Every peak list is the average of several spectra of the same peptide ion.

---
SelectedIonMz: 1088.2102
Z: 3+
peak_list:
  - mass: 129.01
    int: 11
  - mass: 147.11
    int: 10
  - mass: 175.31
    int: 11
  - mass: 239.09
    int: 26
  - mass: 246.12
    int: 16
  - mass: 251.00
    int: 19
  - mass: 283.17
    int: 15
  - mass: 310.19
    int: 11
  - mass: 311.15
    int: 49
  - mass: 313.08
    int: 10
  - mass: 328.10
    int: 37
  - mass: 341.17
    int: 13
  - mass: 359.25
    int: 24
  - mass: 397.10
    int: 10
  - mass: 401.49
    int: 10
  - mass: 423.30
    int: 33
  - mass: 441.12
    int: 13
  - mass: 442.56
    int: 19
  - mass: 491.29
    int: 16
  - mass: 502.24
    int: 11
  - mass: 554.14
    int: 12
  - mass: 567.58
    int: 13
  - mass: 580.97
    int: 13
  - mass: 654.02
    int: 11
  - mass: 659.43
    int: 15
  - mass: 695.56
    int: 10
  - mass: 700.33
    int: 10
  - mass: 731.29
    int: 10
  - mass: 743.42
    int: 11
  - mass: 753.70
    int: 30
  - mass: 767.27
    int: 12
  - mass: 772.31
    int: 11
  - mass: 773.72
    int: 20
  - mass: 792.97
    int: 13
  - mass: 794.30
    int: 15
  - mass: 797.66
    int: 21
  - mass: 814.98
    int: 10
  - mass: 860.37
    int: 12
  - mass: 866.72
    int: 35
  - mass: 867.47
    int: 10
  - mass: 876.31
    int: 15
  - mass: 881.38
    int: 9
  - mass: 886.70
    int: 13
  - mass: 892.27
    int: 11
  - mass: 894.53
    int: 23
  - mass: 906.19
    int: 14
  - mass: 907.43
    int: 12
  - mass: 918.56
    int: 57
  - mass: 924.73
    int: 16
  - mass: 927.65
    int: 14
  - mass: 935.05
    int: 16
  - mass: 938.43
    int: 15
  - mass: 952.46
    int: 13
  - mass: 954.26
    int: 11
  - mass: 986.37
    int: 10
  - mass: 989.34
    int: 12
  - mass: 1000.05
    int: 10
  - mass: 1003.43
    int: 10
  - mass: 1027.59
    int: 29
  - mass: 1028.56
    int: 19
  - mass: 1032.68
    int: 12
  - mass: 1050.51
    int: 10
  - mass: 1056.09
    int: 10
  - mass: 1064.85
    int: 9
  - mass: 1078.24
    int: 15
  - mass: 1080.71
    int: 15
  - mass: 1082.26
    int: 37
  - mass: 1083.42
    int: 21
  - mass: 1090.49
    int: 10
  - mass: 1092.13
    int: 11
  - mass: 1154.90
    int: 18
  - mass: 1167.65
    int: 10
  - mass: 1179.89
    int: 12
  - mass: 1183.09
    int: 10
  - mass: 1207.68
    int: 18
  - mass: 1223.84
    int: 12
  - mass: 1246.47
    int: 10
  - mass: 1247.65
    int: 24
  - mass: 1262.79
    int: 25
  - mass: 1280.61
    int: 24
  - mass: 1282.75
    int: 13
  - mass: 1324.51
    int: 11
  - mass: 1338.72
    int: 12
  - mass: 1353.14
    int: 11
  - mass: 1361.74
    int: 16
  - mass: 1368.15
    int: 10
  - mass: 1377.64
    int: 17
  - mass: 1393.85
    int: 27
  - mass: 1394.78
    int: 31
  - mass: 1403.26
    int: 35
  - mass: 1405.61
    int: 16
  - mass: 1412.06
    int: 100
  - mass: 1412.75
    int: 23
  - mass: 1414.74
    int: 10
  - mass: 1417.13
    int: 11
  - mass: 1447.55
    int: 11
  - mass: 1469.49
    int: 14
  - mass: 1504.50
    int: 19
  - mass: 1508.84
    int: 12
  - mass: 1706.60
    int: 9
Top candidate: QQALPAYSQHISVESTQFSNQGTMAGAALVK
Match probability: 0.90
Modified residues: none; Elemental formula: C141H224N40O47S; Monoisotopic mass: 3261.6088 Da; Backbone bonds with an ion: 12 of 30
Marked peaks: 147.11 = y1, 239.09 = b2-H2O, 246.12 = y2, 310.19 = b3-H2O, 311.15 = b3-NH3, 328.10 = b3, 359.25 = y3, 423.30 = b4-H2O, 580.97 = y12(2+), 743.42 = y8-NH3, 772.31 = b7, 918.56 = y10, 935.05 = b17(2+), 1082.26 = prec-H2O(3+), 1247.65 = y13, 1353.14 = b25(2+), 1377.64 = y14-NH3, 1394.78 = y14, 1412.06 = y27(2+), 1417.13 = b27(2+)

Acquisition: The biological material was derived from Escherichia coli. Dissociation method: HCD. Fragment m/z values are accurate only to about 0.5.